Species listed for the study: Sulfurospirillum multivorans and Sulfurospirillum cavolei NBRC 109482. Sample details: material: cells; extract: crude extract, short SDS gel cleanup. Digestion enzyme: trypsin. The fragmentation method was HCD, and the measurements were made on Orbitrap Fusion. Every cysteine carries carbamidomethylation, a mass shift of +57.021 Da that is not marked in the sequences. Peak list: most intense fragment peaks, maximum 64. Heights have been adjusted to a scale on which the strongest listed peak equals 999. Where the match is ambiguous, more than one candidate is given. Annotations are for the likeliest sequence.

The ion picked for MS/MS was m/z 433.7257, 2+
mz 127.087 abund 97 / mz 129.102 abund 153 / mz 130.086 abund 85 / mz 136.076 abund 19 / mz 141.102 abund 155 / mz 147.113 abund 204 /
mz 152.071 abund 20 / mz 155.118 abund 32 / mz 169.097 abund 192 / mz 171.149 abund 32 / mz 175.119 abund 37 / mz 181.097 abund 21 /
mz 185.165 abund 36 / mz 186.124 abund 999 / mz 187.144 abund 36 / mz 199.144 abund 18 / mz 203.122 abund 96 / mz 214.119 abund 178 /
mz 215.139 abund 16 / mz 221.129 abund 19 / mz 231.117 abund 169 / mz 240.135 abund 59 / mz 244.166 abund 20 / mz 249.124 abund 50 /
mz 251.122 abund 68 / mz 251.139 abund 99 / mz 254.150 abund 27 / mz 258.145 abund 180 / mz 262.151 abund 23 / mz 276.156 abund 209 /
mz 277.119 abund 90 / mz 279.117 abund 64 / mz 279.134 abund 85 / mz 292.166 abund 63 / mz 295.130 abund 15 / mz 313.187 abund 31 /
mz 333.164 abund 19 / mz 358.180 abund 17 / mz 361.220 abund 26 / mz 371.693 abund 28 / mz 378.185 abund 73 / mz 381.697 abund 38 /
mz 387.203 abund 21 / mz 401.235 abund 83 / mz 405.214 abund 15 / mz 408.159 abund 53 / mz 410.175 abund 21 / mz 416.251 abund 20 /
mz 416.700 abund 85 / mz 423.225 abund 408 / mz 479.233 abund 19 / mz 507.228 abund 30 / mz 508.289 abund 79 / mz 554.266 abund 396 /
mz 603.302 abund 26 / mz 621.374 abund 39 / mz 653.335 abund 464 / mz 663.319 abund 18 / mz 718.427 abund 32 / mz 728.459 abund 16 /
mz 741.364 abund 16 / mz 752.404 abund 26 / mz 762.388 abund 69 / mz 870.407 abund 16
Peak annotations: 147.113 is y1 +K, 276.156 is y2 +E, 423.225 is y3 +F, 554.266 is y4 +M, 653.335 is y5 +V, 752.404 is y6 +V, 214.119 is b2 +NV, 313.187 is b3 +V, 129.102 is y1-H2O, 130.086 is y1-NH3, 258.145 is y2-H2O, 405.214 is y3-H2O, 186.124 is a2, 171.149 is internal-VV-CO, 199.144 is internal-VV, 203.122 is internal-VM-CO, 231.117 is internal-VM, 249.124 is internal-FE-CO, 251.122 is internal-MF-CO, 277.119 is internal-FE, 279.117 is internal-MF, 378.185 is internal-VMF, 408.159 is internal-MFE, 507.228 is internal-VMFE
Peptide: NVVMFEK [very high, 99%]
PTMs: none
Molecular formula: C39H63N9O11S
Precursor error: +0.1 ppm
Explained intensity: 70%
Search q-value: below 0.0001
Neutral mass: 865.437 Da